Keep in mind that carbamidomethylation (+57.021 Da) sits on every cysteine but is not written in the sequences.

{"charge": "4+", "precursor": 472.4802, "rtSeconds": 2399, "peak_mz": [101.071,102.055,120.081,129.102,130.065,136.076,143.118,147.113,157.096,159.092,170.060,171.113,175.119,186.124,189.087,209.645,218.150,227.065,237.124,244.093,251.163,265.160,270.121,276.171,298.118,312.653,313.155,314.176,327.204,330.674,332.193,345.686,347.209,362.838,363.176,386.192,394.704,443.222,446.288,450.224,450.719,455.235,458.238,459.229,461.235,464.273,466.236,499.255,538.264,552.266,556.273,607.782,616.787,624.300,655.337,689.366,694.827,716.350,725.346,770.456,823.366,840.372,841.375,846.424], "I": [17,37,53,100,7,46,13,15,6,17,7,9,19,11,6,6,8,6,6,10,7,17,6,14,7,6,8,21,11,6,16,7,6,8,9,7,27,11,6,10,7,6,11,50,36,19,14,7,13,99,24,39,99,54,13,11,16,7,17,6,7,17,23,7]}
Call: GKSPEGVEWEQEEARR
Match probability: 0.99
PTMs: none
Elemental formula: C79H123N25O29
Precursor error: -0.1 ppm
Matched intensity: 42%
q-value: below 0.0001
Order taken from the database: G1-K2, S3-E5, E12-R15
Fragment annotation: 175.119 y1+ | 330.674 y5++ | 394.704 y6++ | 459.229 y7++ | 552.266 y8++ | 616.787 y9++ | 694.827 y11++ | 186.124 b2+ | 499.255 b5+ | 556.273 b6+ | 655.337 b7+ | 386.192 y6-NH3++ | 450.224 y7-H2O++ | 607.782 y9-H2O++ | 538.264 b6-H2O+ | 101.071 Q immonium | 102.055 E immonium | 159.092 W immonium

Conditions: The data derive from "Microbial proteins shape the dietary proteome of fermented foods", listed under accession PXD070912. Conditions of this sample: material: tempeh; extract: SDS lysate, S-Trap tryptic peptides. Digestion protease: trypsin. Which instrument and fragmentation? Orbitrap Exploris 480 and HCD.